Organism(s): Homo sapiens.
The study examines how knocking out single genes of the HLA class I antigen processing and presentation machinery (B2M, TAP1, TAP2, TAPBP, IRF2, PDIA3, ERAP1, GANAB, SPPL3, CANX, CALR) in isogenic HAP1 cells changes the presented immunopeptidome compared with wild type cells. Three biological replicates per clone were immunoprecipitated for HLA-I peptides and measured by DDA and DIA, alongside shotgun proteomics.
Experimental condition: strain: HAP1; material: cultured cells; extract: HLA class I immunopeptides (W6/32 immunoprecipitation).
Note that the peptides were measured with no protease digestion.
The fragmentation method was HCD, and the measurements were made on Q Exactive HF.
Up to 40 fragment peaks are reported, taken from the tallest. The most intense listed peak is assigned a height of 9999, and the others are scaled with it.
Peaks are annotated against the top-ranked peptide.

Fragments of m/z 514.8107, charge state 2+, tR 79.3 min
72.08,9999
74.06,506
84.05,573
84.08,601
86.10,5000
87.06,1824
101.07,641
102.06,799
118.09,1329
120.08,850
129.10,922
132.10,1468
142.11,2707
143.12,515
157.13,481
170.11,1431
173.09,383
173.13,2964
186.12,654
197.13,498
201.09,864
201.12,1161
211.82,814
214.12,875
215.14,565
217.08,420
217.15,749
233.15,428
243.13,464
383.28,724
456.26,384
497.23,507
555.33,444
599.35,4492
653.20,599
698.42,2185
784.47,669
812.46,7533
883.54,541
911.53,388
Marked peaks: 118.09 y1 | 217.15 y2 | 383.28 b3 | 599.35 b5 | 698.42 b6 | 812.46 b7 | 911.53 b8 | 784.47 a7 | 883.54 a8 | 186.12 int. VN-CO | 197.13 int. LT-H2O | 214.12 int. VN | 215.14 int. LT | 217.08 int. TD | 72.08 imm. V | 74.06 imm. T | 86.10 imm. L/I | 87.06 imm. N
First choice: RILTDVNVV
Certainty: 99%
Modifications: none | Formula: C45H81N13O14 | Theoretical neutral mass: 1027.6026 Da | Error: +4.1 ppm | Matched intensity: 66% | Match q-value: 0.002 | Source protein: Serine/threonine-protein kinase ATR (ATR, Q13535) | Position in protein: 43-51 | Species: Homo sapiens